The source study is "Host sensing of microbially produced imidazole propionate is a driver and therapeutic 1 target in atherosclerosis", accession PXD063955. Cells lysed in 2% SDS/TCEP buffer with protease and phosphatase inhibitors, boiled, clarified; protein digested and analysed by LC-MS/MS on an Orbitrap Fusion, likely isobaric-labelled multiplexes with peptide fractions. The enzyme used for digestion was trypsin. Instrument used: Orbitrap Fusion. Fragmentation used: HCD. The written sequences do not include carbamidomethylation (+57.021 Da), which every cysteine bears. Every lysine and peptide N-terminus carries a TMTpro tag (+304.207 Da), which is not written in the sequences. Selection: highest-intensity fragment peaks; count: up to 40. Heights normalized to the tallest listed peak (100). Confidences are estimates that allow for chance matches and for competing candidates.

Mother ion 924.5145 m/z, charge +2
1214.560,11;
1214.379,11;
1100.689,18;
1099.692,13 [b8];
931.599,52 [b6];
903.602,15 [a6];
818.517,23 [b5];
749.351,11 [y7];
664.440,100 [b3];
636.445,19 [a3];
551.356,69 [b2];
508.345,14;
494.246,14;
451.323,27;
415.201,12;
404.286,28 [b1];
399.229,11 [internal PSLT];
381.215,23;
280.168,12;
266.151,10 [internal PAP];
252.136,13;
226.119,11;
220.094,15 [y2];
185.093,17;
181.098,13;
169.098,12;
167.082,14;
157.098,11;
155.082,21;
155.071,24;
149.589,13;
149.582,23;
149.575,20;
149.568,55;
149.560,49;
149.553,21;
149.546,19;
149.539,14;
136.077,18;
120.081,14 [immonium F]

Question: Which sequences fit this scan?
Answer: VFIPGLPAPSLTMSN, 99%

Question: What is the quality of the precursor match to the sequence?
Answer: Error in ppm: -2.3 (calculated m/z 924.5167).

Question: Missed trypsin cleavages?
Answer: The peptide contains none.